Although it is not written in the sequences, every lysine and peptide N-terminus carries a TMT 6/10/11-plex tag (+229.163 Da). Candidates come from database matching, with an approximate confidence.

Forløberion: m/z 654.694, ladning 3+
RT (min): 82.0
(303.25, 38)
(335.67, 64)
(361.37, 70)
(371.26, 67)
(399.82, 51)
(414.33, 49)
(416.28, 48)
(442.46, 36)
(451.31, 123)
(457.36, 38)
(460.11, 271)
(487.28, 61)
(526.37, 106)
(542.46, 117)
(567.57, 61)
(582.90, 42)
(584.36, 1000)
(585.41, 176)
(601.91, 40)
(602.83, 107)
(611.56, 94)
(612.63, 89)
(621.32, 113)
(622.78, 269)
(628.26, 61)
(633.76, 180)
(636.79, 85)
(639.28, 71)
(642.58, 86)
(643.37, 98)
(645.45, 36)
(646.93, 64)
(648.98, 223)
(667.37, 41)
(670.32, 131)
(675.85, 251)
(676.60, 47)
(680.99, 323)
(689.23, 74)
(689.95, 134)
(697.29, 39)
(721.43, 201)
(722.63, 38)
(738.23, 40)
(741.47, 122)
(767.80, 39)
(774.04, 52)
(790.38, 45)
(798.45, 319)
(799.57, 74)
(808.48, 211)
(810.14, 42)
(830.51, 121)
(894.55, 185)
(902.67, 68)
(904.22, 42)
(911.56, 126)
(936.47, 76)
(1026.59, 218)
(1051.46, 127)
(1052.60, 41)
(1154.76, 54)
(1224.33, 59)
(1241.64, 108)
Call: LAQQAGIDQSHPALQR, 0.99
Modifications: only the fixed ones; Chemical formula: C81[13C]4H141N26[15N]O26; Monoisotopic mass: 1961.0646 Da; Share of listed intensity explained: 66%; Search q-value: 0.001; Residues the ladder does not order: L1-A2, Q15-R16
Peak identities: 303.25: y2 | 361.37: y6^2 | 414.33: b2 | 416.28: y3 | 487.28: y4 | 526.37: y9^2 | 542.46: b3 | 582.90: y10^2 | 584.36: y5 | 585.41: y5 iso1 | 611.56: y11^2 | 621.32: b10^2 | 646.93: y12^2 | 648.98: precursor-H2O^3 | 670.32: b4 | 680.99: b11-H2O^2 | 689.95: b11^2 | 721.43: y6 | 722.63: y6 iso1 | 741.47: b5 | 774.04: b13^2 | 790.38: y7-H2O | 798.45: b6 | 799.57: b6 iso1 | 808.48: y7 | 830.51: b14^2 | 894.55: b15^2 or b7-NH3 | 911.56: b7 | 936.47: y8 | 1026.59: b8 | 1051.46: y9 | 1052.60: y9 iso1 | 1154.76: b9 | 1241.64: b10

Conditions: Peptides were generated by digestion with trypsin. MS2 spectra: CID, acquired on Orbitrap Fusion Lumos. Low-resolution MS/MS; allow 0.5 m/z on fragment masses.